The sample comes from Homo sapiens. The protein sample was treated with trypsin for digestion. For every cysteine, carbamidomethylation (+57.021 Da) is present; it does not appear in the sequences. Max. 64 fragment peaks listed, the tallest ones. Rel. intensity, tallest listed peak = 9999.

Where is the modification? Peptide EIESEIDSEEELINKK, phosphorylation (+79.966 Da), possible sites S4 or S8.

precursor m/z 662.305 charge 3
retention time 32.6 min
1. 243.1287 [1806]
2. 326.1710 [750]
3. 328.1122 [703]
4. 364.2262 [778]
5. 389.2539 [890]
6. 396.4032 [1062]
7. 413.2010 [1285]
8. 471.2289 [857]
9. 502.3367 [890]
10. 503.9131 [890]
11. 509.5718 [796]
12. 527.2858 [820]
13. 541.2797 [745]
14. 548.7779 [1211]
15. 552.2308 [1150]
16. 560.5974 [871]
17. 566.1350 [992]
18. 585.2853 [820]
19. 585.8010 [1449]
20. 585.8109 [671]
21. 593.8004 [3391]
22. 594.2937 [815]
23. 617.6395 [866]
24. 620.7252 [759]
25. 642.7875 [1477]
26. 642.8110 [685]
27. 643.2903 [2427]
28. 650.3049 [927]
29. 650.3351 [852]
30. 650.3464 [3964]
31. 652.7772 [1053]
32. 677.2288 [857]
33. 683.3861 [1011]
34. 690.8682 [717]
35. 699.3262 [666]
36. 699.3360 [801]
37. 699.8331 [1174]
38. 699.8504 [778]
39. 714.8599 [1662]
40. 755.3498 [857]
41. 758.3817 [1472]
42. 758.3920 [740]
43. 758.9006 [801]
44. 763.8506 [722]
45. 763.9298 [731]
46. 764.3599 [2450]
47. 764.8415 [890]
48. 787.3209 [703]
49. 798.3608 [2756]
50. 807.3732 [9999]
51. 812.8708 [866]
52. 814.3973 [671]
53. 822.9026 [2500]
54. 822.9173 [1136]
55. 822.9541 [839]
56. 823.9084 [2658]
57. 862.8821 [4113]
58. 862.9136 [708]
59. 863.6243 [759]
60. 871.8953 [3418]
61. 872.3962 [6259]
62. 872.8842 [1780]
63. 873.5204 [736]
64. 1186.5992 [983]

The evidence from y9^2+ at 585.2853, y10^2+ at 642.7875 and y11^2+ at 699.3360 fits S8 and not S4. It is on S8, making the peptide EIESEIDS[+79.9663]EEELINKK.

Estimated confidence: 0.99
Fragment matches:
364.23  y6-NH3^2+
389.25  y3
502.34  y4
585.29  y9^2+
593.80  y10-H3PO4^2+
642.79  y10^2+
650.35  y11-H3PO4^2+
699.34  y11^2+
699.83  y11^2+ M+1
714.86  y12-H3PO4^2+
755.35  y12-NH3^2+
758.38  y13-H3PO4^2+
763.85  y12^2+
798.36  b7-H2O
807.37  y13^2+
822.90  y14-H3PO4^2+
862.88  y14-H2O^2+
871.90  y14^2+
872.40  y14^2+ M+1
873.52  y7
1186.60  y10-H3PO4